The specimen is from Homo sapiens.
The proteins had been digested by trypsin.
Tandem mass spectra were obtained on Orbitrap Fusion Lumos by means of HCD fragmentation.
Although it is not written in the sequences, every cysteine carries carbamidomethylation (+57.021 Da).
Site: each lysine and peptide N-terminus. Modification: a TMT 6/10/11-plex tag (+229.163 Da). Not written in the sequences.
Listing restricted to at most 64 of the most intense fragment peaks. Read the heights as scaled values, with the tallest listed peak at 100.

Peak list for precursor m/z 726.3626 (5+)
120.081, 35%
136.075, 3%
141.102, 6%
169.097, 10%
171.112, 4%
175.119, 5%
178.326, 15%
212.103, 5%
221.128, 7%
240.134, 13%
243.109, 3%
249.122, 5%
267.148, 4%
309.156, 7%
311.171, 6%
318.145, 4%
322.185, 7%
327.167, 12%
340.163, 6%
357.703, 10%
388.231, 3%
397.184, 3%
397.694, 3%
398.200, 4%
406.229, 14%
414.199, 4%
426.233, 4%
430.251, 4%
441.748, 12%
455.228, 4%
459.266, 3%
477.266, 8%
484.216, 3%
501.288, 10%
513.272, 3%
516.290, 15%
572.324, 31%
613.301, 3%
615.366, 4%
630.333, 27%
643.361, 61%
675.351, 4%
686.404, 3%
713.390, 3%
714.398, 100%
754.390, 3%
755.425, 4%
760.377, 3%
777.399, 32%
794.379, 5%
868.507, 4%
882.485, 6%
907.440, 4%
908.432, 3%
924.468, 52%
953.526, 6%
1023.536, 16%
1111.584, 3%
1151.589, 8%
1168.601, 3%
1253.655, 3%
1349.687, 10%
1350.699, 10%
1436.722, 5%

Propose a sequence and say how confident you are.
AEAAAAPAAASGPNQMSFTFASPTQVFFNGANVR
How sure: 99%
Other candidates: none in contention

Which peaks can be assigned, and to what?
mz,ion
120.081,imm(F)
141.102,int AP-CO
169.097,int AP
175.119,y1
212.103,int PN
221.128,int FT-CO
240.134,int AAP
243.109,int NQ
249.122,int FT
309.156,int PTQ-H2O
311.171,int AAAP
327.167,int PTQ
340.163,int PNQ
388.231,y3
397.184,int GPNQ
398.200,int PAAAS
414.199,int SPTQ
426.233,int PTQV
430.251,b2
455.228,int PAAASG
459.266,y4
501.288,b3
516.290,y5
572.324,b4
613.301,y6-NH3
615.366,a5
630.333,y6
643.361,b5
675.351,y12^2+
686.404,a6
714.398,b6
754.390,y14^2+
760.377,y7-NH3
777.399,y7
882.485,b8
907.440,y8-NH3
924.468,y8
953.526,b9
1023.536,y9
1111.584,b11
1151.589,y10
1349.687,y12
1350.699,y12 isotope
1436.722,y13

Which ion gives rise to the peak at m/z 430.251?
For m/z 430.251, the assignment is b2: the first 2 residues (AE), charge 1+.

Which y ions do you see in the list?
y1, y3, y4, y5, y6, y7, y8, y9, y10, y12, y13 and y14.

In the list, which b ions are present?
b2, b3, b4, b5, b6, b8, b9 and b11.

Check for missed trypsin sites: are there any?
No missed sites.